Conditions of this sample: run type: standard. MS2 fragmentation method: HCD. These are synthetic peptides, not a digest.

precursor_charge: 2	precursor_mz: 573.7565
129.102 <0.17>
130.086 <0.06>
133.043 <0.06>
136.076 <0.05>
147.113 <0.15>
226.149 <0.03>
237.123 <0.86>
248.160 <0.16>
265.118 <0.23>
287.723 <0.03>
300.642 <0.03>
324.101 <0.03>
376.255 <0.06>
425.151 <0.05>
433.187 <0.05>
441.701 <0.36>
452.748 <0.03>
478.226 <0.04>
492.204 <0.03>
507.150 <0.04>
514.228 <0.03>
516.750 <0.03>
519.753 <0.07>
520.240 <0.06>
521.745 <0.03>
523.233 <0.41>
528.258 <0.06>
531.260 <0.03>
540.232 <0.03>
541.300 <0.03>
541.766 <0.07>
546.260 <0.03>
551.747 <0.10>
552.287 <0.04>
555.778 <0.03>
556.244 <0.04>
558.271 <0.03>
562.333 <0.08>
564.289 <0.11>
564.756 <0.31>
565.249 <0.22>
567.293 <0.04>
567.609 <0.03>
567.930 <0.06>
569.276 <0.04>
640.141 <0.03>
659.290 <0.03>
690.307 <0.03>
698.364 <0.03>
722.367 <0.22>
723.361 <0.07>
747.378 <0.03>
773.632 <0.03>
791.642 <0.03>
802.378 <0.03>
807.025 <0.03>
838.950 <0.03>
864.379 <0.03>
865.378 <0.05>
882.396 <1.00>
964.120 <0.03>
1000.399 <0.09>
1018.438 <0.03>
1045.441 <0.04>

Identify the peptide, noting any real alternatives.
1) TYC[Carbamidomethyl]C[Carbamidomethyl]WKTK (99%)

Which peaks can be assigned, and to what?
y1 at 147.113, y2 at 248.160, y3 at 376.255, y4 at 562.333, y5 at 722.367, y6 at 882.396, y6 2+ at 441.701, y7 2+ at 523.233, b2 at 265.118, b3 at 425.151, b7 at 1000.399, y1-H2O at 129.102, y1-NH3 at 130.086, y6-H2O at 864.379, y6-NH3 2+ at 433.187, y7-H2O 2+ at 514.228, a2 at 237.123, parent-H2O 2+ at 564.756, internal YC[Carbamidomethyl] at 324.101, internal C[Carbamidomethyl]C[Carbamidomethyl]W at 507.150, imm. C(cam) at 133.043, imm. Y at 136.076